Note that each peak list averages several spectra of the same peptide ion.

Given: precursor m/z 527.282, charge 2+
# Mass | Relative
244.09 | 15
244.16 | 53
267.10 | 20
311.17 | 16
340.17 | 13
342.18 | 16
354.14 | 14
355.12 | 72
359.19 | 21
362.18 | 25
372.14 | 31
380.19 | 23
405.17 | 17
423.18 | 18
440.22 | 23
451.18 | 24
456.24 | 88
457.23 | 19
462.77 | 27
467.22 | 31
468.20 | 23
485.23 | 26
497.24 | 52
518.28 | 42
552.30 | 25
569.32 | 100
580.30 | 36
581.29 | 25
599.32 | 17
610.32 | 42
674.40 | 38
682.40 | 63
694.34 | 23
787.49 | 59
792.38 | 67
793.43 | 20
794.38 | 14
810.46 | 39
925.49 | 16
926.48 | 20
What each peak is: b2 = 244.09, y2 = 244.16, b3-H2O = 354.14, b3-NH3 = 355.12, y3 = 359.19, b3 = 372.14, y4 = 456.24, a4 = 457.23, b4-H2O = 467.22, b4-NH3 = 468.20, b4 = 485.23, y5-NH3 = 552.30, y5 = 569.32, b5-H2O = 580.30, b5-NH3 = 581.29, y6 = 682.40, b7-H2O = 792.38, y7-NH3 = 793.43, y7 = 810.46, y8 = 925.49
Peptide matches:
- QDQLLPDPK [0.99]
Modifications: none; Formula: C46H76N12O16; Theoretical neutral mass: 1052.5502 Da; Explained intensity: 60%; Backbone bonds with an ion: 7 of 8; Residues whose order the peaks leave open: P8-K9

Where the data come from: Sample organism: Zea mays. The data were collected using CID fragmentation.